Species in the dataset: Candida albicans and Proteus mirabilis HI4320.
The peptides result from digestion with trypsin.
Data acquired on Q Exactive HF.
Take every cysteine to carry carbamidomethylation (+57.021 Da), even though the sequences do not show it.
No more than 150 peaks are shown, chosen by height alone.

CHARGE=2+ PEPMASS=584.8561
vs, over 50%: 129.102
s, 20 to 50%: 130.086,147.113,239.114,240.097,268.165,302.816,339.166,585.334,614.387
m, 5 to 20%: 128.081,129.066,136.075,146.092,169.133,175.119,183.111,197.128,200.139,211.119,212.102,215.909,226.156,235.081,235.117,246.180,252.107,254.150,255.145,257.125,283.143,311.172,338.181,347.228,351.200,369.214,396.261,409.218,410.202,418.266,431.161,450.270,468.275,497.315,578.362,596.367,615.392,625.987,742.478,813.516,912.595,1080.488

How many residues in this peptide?
Number of residues: 11.

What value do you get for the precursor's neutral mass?
1167.698 Da, calculated as (m/z − 1.00728) × 2.

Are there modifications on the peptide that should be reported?
No, none to report.

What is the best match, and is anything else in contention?
QQVAKPVATVK [almost certain, 99%]

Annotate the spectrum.
y1-H2O	129.102
y1-NH3	130.086
y1	147.113
internal PV-CO	169.133
internal PV	197.128
internal AK	200.139
internal KP	226.156
b2-H2O	239.114
b2-NH3	240.097
y2	246.180
b2	257.125
internal PVA	268.165
b3-H2O	338.181
b3-NH3	339.166
y3	347.228
internal PVAT	369.214
internal VAKP	396.261
b4-H2O	409.218
b4-NH3	410.202
y4	418.266
y6-H2O	596.367
y6	614.387
y6+i	615.392
y7	742.478
y8	813.516
y9	912.595

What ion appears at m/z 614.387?
The ion observed at m/z 614.387 is y6. It represents the last 6 residues (PVATVK), charge 1+.

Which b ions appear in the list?
b2.

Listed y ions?
y1, y2, y3, y4, y6, y7, y8 and y9.

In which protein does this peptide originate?
Ribonuclease E (rne, B4ETC0, Proteus mirabilis), residues 767 to 777.